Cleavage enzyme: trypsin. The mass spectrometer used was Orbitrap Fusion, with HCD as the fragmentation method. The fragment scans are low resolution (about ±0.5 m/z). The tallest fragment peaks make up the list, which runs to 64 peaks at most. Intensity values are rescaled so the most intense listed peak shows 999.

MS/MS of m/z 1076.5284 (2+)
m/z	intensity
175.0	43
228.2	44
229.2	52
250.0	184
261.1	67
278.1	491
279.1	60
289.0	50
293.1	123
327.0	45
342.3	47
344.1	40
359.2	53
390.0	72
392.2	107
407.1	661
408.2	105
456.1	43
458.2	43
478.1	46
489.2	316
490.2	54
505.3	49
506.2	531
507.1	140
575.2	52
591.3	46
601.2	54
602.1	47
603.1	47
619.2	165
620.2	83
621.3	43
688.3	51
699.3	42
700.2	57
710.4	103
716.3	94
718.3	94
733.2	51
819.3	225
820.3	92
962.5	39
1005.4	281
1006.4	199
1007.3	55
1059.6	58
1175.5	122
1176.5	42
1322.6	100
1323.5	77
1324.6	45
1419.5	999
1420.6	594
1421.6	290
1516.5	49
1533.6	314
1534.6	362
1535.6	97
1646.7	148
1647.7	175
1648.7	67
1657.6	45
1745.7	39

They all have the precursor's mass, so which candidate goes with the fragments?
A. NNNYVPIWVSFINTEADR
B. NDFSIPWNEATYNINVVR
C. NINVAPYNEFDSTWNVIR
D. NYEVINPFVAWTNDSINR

D: NYEVINPFVAWTNDSINR. Series b and y, matched ions: 7 for A, 1 for B, 4 for C and 18 for D.

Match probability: 0.99
What each peak is: 1419.5 [y12+], 407.1 [b3+], 1420.6 [y12+ isotope], 506.2 [b4+], 278.1 [b2+], 1534.6 [y13+ isotope], 489.2 [y4+], 1533.6 [y13+], 1005.4 [y8+], 819.3 [y7+], 1006.4 [y8+ isotope], 250.0 [a2+], 619.2 [b5+], 1646.7 [y14+ or b14-NH3+], 507.1 [b4+ isotope], 1175.5 [y10+], 408.2 [b3+ isotope], 710.4 [y12++], 1322.6 [y11+], 718.3 [y6+], 716.3 [b6-NH3+], 820.3 [y7+ isotope], 620.2 [b5+ isotope], 1323.5 [y11+ isotope], 390.0 [b3-NH3+], 700.2 [y6-H2O+], 490.2 [y4+ isotope], 601.2 [b5-H2O+], 733.2 [b6+], 289.0 [y2+], 591.3 [a5+], 478.1 [a4+], 175.0 [y1+], 1176.5 [y10+ isotope], 1745.7 [y15+]